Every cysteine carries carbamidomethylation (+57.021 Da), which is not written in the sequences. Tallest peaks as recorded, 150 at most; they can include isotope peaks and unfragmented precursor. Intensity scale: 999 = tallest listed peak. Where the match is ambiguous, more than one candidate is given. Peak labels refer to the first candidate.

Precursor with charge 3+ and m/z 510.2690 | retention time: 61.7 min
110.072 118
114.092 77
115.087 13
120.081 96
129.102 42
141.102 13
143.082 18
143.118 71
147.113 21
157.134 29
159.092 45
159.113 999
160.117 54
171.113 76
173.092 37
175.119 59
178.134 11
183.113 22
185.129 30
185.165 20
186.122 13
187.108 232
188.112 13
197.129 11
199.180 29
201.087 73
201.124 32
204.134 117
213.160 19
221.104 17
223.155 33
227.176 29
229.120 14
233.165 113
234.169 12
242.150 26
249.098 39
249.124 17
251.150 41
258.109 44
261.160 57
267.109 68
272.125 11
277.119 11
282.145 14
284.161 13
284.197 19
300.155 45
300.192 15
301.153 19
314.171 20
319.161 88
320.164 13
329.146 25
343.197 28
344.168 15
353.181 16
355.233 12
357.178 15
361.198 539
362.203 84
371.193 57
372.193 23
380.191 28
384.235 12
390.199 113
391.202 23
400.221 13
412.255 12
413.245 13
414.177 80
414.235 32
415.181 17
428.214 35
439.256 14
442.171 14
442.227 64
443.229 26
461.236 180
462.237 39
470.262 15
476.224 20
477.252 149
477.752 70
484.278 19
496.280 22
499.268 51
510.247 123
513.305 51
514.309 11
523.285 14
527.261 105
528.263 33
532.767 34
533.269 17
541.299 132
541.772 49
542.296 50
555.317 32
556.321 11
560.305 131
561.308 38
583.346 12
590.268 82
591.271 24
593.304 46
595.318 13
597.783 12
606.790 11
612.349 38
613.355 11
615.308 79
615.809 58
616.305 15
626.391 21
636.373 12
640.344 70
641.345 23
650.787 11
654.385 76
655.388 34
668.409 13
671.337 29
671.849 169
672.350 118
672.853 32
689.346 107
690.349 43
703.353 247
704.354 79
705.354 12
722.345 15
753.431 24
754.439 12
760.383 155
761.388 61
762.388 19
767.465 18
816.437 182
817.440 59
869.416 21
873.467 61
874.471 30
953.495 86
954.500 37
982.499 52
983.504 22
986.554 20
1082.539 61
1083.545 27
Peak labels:
| m/z | ion |
|---|---|
| 110.07 | immonium H |
| 120.08 | immonium F |
| 159.09 | immonium W |
| 159.11 | a2 |
| 160.12 | a2 M+1 |
| 175.12 | y1 |
| 185.17 | internal VL-CO |
| 187.11 | b2 |
| 188.11 | b2 M+1 |
| 199.18 | internal IL-CO |
| 213.16 | internal VL |
| 223.16 | internal HI-CO |
| 227.18 | internal IL |
| 233.17 | internal LF-CO |
| 234.17 | internal LF-CO M+1 |
| 249.10 | internal EH-H2O |
| 249.12 | internal FE-CO |
| 251.15 | internal HI |
| 261.16 | internal LF |
| 267.11 | internal EH |
| 277.12 | internal FE |
| 300.19 | b3 |
| 344.17 | y2-NH3 |
| 361.20 | y2 |
| 362.20 | y2 M+1 |
| 380.19 | internal EHI |
| 414.18 | internal FEH |
| 415.18 | internal FEH M+1 |
| 476.22 | y3 |
| 477.25 | y7++ |
| 477.75 | y7++ M+1 |
| 527.26 | internal LFEH |
| 528.26 | internal LFEH M+1 |
| 532.77 | y8-H2O++ |
| 533.27 | y8-H2O++ M+1 |
| 541.77 | y8++ |
| 590.27 | y4 |
| 591.27 | y4 M+1 |
| 606.79 | y9-NH3++ |
| 615.31 | y9++ |
| 615.81 | y9++ M+1 |
| 616.31 | y9++ M+2 |
| 671.85 | y10++ |
| 672.35 | y10++ M+1 |
| 672.85 | y10++ M+2 |
| 703.35 | y5 |
| 704.35 | y5 M+1 |
| 705.35 | y5 M+2 |
| 816.44 | y6 |
| 817.44 | y6 M+1 |
| 953.50 | y7 |
| 954.50 | y7 M+1 |
| 1082.54 | y8 |
| 1083.55 | y8 M+1 |
Peptide candidates:
1) SVLFEHILNDWR (prob. 0.99)
PTMs: none
Molecular formula: C71H105N19O19
Calculated monoisotopic mass: 1527.7834 Da
Mass error: +1.1 ppm
Bonds covered: 10 of 11
Source protein: Alpha/beta fold hydrolase (GPY51_00745, A0A6L9JER7)
Location: 234-245
Taxon: Photorhabdus laumondii
Observed mass: 1527.785 Da
Order taken from the database: S1-V2
Another precursor seems to contribute: VAAEGIILAEVAADGK (3+), giving y1 147.11, b2 171.11, y2 204.13, b3 242.15, y3 319.16, b4 371.19, y4 390.20, b5 428.21, y5 461.24, b6 541.30, y6 560.31, b7 654.39, y7 689.35, y8 760.38, b8 767.47, y9 873.47, y10 986.55

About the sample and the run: In terms of species, the sample is from Photorhabdus laumondii. Digestion enzyme: trypsin. The experiment used Q Exactive as its mass spectrometer.